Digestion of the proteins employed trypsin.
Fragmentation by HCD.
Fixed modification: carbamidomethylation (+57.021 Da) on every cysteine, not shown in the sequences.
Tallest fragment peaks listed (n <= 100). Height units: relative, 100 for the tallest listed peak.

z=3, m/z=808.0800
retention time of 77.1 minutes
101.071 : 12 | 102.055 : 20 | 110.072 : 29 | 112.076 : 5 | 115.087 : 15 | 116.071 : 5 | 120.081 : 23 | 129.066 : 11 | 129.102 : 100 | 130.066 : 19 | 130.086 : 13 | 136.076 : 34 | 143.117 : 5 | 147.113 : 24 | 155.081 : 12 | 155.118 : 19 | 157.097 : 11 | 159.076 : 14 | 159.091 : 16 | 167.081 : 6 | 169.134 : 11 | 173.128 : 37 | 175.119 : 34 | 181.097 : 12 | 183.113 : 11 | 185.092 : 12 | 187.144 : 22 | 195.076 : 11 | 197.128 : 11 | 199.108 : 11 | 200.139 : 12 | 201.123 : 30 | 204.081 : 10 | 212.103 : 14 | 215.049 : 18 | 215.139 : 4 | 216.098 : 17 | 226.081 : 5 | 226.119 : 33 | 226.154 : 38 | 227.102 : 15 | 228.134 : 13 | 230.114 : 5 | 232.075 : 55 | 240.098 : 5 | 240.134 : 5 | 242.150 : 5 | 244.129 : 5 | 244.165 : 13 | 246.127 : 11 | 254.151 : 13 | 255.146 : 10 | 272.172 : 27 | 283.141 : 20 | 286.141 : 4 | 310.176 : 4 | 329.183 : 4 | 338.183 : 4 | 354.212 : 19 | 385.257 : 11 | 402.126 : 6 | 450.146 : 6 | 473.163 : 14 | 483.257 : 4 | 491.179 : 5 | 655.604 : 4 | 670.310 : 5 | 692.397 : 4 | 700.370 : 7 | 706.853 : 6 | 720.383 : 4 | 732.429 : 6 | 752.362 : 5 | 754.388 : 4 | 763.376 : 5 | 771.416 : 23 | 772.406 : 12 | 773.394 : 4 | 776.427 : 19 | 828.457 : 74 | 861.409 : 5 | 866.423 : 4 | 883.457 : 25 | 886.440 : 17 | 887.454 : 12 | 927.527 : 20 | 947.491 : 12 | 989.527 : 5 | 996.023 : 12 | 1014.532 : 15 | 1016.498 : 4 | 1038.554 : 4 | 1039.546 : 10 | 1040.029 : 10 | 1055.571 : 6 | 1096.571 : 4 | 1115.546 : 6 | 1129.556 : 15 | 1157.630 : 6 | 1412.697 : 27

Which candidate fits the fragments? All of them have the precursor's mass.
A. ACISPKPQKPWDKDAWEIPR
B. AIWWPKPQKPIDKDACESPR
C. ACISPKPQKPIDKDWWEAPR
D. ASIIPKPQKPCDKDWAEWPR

The answer is ACISPKPQKPWDKDAWEIPR, option A. Matched b and y ions by option: 16 for A, 2 for B, 10 for C and 3 for D.

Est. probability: 99%
Peaks accounted for: 232.075 b2, 175.119 y1, 1412.697 y11, 272.172 y2, 883.457 y14²⁺, 771.416 y6, 102.055 immonium E, 354.212 int(KPQ), 886.440 y7, 159.091 immonium W, 1014.532 y8, 1129.556 y9, 101.071 immonium Q, 947.491 y15²⁺, 996.023 y16²⁺, 385.257 y3, 204.081 a2, 255.146 y2-NH3, 1039.546 y17²⁺, 700.370 y5, 1115.546 b19-H2O²⁺, 706.853 y11²⁺, 754.388 b7